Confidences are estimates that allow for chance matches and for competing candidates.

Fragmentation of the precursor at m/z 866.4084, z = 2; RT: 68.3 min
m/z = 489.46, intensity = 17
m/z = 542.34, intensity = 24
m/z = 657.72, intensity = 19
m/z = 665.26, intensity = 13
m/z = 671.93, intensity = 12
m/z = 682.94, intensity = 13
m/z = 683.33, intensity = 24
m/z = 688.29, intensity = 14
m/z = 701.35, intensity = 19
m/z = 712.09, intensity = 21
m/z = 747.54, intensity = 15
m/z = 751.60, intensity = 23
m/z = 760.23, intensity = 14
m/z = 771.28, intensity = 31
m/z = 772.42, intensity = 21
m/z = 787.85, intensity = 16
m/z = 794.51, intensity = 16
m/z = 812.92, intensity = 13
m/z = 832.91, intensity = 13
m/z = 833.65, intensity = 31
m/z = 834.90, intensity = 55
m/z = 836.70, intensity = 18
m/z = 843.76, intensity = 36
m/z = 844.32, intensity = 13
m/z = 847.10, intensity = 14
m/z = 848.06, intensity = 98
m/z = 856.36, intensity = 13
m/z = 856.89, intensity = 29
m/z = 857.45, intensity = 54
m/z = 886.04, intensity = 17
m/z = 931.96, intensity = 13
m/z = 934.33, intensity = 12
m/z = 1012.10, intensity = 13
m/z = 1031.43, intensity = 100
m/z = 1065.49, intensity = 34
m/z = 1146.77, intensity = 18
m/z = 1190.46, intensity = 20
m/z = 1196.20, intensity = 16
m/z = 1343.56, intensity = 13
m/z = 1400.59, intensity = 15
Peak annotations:
542.34 y5
671.93 y12++
683.33 b8-H2O
701.35 b8
771.28 y7
857.45 prec-H2O++
934.33 y8
1031.43 y9
1146.77 y10
1190.46 b12
1400.59 b14
Best candidate: STGSGPVDPYNDPLANK 99%
Chemical formula: C74H114N20O28
Theoretical neutral mass: 1730.8111 Da
Error: -5.1 ppm
Bonds covered: 7 of 16
Protein match: PH domain-containing protein (AB1Y20_003211, A0AB34JA59)
Position in protein: 376-392
Residues whose order the peaks leave open: S1-G5, P6-V7, N11-D12, P13-L14, A15-K17

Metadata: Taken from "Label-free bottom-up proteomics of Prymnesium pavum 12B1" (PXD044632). The sample was obtained from Prymnesium parvum. The sample: strain: 12B1; material: lyophilized cell pellet; extract: tryptic peptides (urea/SDS lysate). The proteins underwent trypsin digestion. Measured on Orbitrap Fusion (CID). MS2 resolution: low (0.5 m/z tolerance).